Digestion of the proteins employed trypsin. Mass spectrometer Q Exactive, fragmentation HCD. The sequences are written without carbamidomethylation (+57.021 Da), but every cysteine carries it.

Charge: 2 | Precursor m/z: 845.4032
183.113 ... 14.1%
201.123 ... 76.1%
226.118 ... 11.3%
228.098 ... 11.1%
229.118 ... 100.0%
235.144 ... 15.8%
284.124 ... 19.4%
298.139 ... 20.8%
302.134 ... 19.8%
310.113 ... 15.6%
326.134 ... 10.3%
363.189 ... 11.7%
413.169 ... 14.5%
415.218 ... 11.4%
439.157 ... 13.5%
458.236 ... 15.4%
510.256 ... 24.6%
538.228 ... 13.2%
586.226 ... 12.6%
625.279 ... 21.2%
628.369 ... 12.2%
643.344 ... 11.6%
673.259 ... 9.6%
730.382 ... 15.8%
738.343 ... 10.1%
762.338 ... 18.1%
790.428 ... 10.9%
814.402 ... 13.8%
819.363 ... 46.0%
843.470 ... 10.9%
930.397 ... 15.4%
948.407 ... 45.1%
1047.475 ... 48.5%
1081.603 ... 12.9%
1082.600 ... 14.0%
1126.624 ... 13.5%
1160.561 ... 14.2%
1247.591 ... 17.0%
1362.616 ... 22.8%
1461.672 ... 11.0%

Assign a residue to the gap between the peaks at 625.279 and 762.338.
A residue mass of 137.059, that of histidine (H), matches the observed gap of 137.059.

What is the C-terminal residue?
K, that is, lysine.

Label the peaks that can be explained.
y3 +SEK (363.189), y4 +F (510.256), y5 +D (625.279), y6 +H (762.338), y7 +G (819.363), y8 +E (948.407), y9 +V (1047.475), y10 +L (1160.561), y11 +S (1247.591), y12 +D (1362.616), b2 +VE (229.118), y8-H2O (930.397), a2 (201.123), int(VDS-H2O) (284.124), int(VDS) (302.134), int(GHD) (310.113), int(VDSL) (415.218), int(EGHD) (439.157)

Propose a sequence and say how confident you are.
VEVDSLVEGHDFSEK
Confidence: 99%

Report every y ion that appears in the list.
y3, y4, y5, y6, y7, y8, y9, y10, y11 and y12.